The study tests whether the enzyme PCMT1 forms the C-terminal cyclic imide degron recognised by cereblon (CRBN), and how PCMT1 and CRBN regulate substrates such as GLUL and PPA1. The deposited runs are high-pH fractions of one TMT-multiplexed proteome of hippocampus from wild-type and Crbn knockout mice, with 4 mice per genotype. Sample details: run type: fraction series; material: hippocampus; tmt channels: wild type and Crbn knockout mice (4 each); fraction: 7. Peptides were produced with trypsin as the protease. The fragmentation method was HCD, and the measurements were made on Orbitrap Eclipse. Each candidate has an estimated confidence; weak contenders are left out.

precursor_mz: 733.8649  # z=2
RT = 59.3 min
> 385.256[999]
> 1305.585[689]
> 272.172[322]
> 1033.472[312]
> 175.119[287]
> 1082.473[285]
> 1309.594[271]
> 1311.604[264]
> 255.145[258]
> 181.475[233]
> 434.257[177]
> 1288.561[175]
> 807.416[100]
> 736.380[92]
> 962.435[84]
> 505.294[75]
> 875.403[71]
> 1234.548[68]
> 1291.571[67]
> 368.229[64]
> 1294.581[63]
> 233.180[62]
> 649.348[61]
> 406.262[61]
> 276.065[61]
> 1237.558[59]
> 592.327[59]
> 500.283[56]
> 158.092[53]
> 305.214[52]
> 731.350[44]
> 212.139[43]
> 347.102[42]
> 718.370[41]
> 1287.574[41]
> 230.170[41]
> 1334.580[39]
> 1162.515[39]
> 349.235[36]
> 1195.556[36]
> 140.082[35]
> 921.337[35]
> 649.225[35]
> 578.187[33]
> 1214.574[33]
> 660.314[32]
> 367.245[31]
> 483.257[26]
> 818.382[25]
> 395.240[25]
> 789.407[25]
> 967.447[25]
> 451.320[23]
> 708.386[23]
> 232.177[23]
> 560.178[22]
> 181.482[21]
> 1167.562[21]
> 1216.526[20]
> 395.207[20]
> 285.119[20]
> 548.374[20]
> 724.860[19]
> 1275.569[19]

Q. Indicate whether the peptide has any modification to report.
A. Yes, specifically a TMTpro tag on the N-terminus and carbamidomethylation on C7.

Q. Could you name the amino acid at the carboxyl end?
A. Arginine, R.

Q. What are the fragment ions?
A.
| m/z | ion |
|---|---|
| 175.119 | y1 +R |
| 272.172 | y2 +P |
| 385.256 | y3 +L |
| 500.283 | y4 +D |
| 660.314 | y5 +C[Carbamidomethyl] |
| 731.350 | y6 +A |
| 818.382 | y7 +S |
| 875.403 | y8 +G |
| 962.435 | y9 +S |
| 1033.472 | y10 +A |
| 434.257 | b1 +[TMTpro]-E |
| 505.294 | b2 +A |
| 592.327 | b3 +S |
| 649.348 | b4 +G |
| 736.380 | b5 +S |
| 807.416 | b6 +A |
| 967.447 | b7 +C[Carbamidomethyl] |
| 1082.473 | b8 +D |
| 1195.556 | b9 +L |
| 158.092 | y1-17 |
| 255.145 | y2-17 |
| 367.245 | y3-18 |
| 368.229 | y3-17 |
| 483.257 | y4-17 |
| 718.370 | b5-18 |
| 789.407 | b6-18 |
| 406.262 | a1 |
| 708.386 | a5 |
| 1167.562 | a9 |
| 724.860 | parent-18^2+ |
| 276.065 | internal C[Carbamidomethyl]D |
| 347.102 | internal AC[Carbamidomethyl]D |
| 305.214 | intact tag |

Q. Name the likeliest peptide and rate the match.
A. [TMTpro]-EASGSAC[Carbamidomethyl]DLPR [0.99]

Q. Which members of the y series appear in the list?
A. y1, y2, y3, y4, y5, y6, y7, y8, y9 and y10.